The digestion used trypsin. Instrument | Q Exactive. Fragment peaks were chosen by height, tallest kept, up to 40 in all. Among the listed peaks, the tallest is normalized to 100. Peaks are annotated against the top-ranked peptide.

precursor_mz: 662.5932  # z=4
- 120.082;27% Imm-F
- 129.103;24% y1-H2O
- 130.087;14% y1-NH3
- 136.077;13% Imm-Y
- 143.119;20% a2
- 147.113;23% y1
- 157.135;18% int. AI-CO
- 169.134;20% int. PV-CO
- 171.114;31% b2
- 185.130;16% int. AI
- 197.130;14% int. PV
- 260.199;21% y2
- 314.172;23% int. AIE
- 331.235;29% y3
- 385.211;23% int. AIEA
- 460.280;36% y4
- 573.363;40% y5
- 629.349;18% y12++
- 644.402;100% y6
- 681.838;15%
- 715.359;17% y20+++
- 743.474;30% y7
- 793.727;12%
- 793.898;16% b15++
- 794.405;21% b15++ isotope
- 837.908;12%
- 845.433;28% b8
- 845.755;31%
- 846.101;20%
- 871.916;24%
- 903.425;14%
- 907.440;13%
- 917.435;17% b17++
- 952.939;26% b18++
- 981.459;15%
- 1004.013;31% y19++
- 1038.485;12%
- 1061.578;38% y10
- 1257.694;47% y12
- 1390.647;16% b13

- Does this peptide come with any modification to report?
  Yes. To report: carbamidomethylation on C17.

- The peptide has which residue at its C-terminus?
  The residue is lysine (K).

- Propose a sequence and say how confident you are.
  LGVFSHGFTYSGHPVSC(cam)AVAIEALK (firm, 99%)